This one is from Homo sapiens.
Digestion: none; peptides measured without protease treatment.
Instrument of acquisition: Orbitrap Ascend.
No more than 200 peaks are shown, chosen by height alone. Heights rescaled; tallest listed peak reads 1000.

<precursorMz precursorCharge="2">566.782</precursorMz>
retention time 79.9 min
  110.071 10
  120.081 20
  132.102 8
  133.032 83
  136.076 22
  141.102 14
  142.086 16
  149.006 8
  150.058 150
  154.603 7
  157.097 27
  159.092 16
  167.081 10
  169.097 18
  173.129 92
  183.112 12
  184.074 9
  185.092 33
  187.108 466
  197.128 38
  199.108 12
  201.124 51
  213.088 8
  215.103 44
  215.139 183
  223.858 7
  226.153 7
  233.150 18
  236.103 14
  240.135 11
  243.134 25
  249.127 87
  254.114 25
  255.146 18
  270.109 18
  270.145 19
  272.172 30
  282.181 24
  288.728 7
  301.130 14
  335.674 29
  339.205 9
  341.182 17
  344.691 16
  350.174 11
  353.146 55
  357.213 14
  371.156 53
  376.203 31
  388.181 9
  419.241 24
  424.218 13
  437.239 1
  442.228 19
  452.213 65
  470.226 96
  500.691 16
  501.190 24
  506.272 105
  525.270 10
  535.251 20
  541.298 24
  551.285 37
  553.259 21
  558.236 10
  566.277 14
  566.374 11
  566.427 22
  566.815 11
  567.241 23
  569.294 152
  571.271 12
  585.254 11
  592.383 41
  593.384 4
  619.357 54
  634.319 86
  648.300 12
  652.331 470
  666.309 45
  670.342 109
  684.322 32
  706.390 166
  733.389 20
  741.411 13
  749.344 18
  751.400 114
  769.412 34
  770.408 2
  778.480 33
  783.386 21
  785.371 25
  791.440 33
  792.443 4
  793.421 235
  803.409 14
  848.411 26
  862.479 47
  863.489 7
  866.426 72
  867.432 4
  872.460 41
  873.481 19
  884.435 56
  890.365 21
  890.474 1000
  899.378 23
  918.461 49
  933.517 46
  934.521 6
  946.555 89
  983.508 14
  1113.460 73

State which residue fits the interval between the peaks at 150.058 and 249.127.
The residue matching the gap of 99.069 is valine (V), residue mass 99.068.

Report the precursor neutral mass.
1131.549 Da, found by subtracting 1.00728 from the m/z and multiplying the difference by 2.

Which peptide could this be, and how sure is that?
DVPDGTVVTVM
Estimated confidence: almost certain, 99%

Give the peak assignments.
y(1): 150.06
y(2): 249.13
y(3): 350.17
y(7): 706.39
y(9): 918.46
b(2): 215.10
b(6): 585.25
b(7): 684.32
b(8): 783.39
b(9): 884.44
b(10): 983.51
y(8)-18: 803.41
b(7)-18: 666.31
b(9)-18: 866.43
a(2): 187.11
internal PDG: 270.11
internal GTVV: 357.21
internal PDGT: 371.16
internal PDGTV: 470.23
internal PDGTVV: 569.29
b(9)-18 iso1: 867.43

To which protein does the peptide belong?
Runt-related transcription factor 3 (RUNX3, Q13761), residues 100 to 110.

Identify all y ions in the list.
y1, y2, y3, y7 and y9.

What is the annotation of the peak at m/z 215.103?
The peak at m/z 215.103 is b(2): the first 2 residues (DV), charge 1+.